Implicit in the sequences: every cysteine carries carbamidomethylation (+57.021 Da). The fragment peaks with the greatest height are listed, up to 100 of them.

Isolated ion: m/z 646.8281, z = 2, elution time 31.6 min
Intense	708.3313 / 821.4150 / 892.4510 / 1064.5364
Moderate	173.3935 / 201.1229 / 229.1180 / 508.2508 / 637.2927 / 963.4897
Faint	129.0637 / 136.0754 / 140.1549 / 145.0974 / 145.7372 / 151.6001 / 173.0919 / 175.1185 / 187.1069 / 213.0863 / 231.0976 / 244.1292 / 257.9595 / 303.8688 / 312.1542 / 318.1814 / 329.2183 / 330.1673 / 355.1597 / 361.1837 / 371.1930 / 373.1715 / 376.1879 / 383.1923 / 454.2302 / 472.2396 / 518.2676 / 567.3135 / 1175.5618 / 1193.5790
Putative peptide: VETAAIAEFADR
How sure: confident, 99%
Theoretical neutral mass: 1291.6408 Da | Mass error: +0.6 ppm | Cleavages seen: 10 of 11 | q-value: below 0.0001 | Protein's organism: Ferrimicrobium acidiphilum | Observed mass: 1291.642 Da | Peptide ends: one end was not made by the enzyme | Order not shown by the fragments: A10-D11
Peak labels:
- 145.0974: internal TA-CO
- 173.0919: internal TA
- 175.1185: y1
- 201.1229: a2
- 213.0863: internal ET-H2O
- 229.1180: b2
- 231.0976: internal ET
- 244.1292: internal TAA
- 312.1542: b3-H2O
- 330.1673: b3
- 361.1837: y3
- 373.1715: internal ETAA
- 383.1923: b4-H2O
- 454.2302: b5-H2O
- 472.2396: b5
- 508.2508: y4
- 567.3135: b6-H2O
- 637.2927: y5
- 708.3313: y6
- 821.4150: y7
- 892.4510: y8
- 963.4897: y9
- 1064.5364: y10
- 1175.5618: y11-H2O
- 1193.5790: y11

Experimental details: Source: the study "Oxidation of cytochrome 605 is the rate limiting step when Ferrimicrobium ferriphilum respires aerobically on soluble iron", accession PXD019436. The specimen is from Ferrimicrobium acidiphilum DSM 19497. The sample: run type: fraction series; strain: DSM 19497; material: cells; fraction: basic reverse phase fraction 05. Digestion enzyme: trypsin. MS2 spectra: HCD, acquired on Orbitrap Fusion.